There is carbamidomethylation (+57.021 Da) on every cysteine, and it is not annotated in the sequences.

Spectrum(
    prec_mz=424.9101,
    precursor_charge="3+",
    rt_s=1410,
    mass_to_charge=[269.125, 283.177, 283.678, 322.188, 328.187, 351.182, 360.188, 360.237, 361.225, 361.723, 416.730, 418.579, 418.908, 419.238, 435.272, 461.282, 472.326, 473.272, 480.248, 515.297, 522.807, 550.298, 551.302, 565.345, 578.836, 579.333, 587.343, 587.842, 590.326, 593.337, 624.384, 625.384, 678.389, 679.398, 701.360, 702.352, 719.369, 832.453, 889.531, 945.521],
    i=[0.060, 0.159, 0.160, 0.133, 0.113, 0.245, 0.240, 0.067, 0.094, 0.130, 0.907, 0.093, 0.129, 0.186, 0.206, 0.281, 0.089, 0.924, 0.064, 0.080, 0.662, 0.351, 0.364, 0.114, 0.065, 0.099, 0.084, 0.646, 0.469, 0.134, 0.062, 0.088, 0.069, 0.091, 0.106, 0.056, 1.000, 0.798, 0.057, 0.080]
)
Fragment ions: 360.237: y3 +KGR, 461.282: y4 +T, 590.326: y5 +E, 719.369: y6 +E, 360.188: y6++, 832.453: y7 +L, 416.730: y7++, 473.272: y8++ +L, 522.807: y9++ +V, 328.187: b3 +DLV, 701.360: y6-H2O, 351.182: y6-H2O++, 418.908: parent-H2O+++, 419.238: parent-NH3+++
Hits:
1. DLVLLEETKGR - 0.99
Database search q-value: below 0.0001
Protein match: Dihydroorotase (pyrC, Q1D6L8)
Protein positions: 221-231
Residues whose order the peaks leave open: D1-L2, K9-R11

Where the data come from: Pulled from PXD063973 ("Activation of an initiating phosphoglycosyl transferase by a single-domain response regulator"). The sample analysed here came from Myxococcus xanthus DK 1622. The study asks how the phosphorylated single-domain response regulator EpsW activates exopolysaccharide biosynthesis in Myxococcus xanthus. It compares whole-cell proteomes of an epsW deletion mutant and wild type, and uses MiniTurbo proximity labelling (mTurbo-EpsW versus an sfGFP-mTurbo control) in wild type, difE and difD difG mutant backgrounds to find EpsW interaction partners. Sample conditions: strain: DK1622 background; material: cells. Protease for the digest: trypsin. Instrument: Orbitrap Exploris 480 (fragmentation by HCD).